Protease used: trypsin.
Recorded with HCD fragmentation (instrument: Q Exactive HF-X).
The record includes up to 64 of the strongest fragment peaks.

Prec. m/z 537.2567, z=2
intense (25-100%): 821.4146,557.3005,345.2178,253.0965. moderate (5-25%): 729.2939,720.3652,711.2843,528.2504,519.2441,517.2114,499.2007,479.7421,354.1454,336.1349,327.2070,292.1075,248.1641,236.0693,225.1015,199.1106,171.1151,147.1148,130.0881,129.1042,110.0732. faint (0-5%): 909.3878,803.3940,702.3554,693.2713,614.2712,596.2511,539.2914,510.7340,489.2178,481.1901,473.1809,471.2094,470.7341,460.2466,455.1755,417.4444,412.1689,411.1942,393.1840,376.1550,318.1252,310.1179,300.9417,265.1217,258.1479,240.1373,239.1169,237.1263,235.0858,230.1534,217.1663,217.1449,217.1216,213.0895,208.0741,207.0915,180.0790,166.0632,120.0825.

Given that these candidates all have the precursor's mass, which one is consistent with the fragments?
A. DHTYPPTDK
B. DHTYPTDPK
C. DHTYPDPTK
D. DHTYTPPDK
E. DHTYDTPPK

C fits best. Matched b and y ions: 9 for A, 9 for B, 12 for C, 8 for D and 8 for E.

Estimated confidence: 99%
Peak identities: 147.1148 -> y1, 248.1641 -> y2, 345.2178 -> y3, 460.2466 -> y4, 557.3005 -> y5, 720.3652 -> y6, 821.4146 -> y7, 479.7421 -> y8 2+, 253.0965 -> b2, 354.1454 -> b3, 517.2114 -> b4, 614.2712 -> b5, 729.2939 -> b6, 129.1042 -> y1-H2O, 130.0881 -> y1-NH3, 230.1534 -> y2-H2O, 327.2070 -> y3-H2O, 539.2914 -> y5-H2O, 702.3554 -> y6-H2O, 470.7341 -> y8-H2O 2+, 235.0858 -> b2-H2O, 336.1349 -> b3-H2O, 499.2007 -> b4-H2O, 596.2511 -> b5-H2O, 711.2843 -> b6-H2O, 909.3878 -> b8-H2O, 225.1015 -> a2, 489.2178 -> a4, 528.2504 -> precursor-H2O 2+, 171.1151 -> PT-CO internal, 199.1106 -> PT internal, 213.0895 -> PD internal, 237.1263 -> TY-CO internal, 239.1169 -> HT internal, 265.1217 -> TY internal, 376.1550 -> YPD internal, 411.1942 -> PDPT internal, 110.0732 -> imm. H